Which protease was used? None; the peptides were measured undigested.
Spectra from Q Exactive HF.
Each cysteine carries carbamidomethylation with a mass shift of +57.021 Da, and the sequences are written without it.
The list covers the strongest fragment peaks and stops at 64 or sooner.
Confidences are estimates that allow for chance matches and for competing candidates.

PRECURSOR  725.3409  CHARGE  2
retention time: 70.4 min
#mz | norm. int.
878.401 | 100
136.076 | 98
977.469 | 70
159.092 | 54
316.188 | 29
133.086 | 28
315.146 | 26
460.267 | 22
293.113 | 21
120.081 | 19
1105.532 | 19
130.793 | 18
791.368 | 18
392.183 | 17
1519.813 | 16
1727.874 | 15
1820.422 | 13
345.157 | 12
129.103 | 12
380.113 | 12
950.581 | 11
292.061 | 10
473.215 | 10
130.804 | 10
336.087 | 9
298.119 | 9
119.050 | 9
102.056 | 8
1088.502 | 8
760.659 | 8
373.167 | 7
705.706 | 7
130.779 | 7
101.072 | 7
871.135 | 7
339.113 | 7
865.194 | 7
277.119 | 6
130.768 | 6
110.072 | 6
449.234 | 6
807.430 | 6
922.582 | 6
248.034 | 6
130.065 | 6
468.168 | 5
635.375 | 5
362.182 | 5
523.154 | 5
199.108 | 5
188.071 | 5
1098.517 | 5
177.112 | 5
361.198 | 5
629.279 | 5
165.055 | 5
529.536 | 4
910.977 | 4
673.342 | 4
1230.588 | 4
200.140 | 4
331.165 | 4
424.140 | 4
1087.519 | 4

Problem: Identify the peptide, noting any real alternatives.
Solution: SAWQVSSEDVRW
Confidence: 0.99

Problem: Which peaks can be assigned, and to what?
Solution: 878.401 -> y7; 977.469 -> y8; 159.092 -> immonium W; 460.267 -> y3; 1105.532 -> y9; 791.368 -> y6; 345.157 -> b3; 473.215 -> b4; 102.056 -> immonium E; 1088.502 -> y9-NH3; 101.072 -> immonium Q; 361.198 -> y2; 1087.519 -> y9-H2O